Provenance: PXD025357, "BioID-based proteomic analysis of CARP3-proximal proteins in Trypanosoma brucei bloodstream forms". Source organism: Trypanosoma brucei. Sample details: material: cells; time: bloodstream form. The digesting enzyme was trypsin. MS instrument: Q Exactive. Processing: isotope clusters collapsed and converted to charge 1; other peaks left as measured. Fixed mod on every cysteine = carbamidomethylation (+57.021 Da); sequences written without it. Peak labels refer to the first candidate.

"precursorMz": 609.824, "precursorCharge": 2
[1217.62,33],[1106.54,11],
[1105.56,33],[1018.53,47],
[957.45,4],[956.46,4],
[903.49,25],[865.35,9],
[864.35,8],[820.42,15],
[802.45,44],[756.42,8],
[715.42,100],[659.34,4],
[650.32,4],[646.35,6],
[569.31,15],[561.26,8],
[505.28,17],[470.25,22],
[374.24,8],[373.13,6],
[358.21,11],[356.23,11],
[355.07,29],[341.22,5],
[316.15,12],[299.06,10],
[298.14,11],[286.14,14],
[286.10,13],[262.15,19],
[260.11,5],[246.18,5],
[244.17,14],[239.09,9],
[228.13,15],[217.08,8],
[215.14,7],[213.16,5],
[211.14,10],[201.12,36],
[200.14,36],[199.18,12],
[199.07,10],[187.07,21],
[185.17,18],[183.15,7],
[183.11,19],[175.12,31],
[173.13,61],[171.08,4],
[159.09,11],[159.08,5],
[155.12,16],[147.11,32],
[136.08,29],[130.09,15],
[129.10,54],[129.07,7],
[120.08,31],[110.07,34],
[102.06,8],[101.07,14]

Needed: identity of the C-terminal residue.
Lysine, written K.

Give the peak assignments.
147.11 [y1], 246.18 [y2], 374.24 [y3], 505.28 [y4], 715.42 [y6], 358.21 [y6(2+)], 802.45 [y7], 903.49 [y8], 1018.53 [y9], 1105.56 [y10], 201.12 [b2], 316.15 [b3], 129.10 [y1-H2O], 130.09 [y1-NH3], 356.23 [y3-H2O], 183.11 [b2-H2O], 298.14 [b3-H2O], 173.13 [a2], 183.15 [int(PL-CO)], 199.07 [int(DT-H2O)], 200.14 [int(QV-CO)], 211.14 [int(PL)], 217.08 [int(DT)], 228.13 [int(QV)], 260.11 [int(MQ)], 286.14 [int(TSP)], 470.25 [int(PLMQ)], 569.31 [int(PLMQV)], 101.07 [imm(Q)]

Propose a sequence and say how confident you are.
LSDTSPLMQVK
Certainty: firm, 99%
Other possibilities: none

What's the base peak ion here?
It is y6 at m/z 715.42: the last 6 residues (PLMQVK), charge 1+.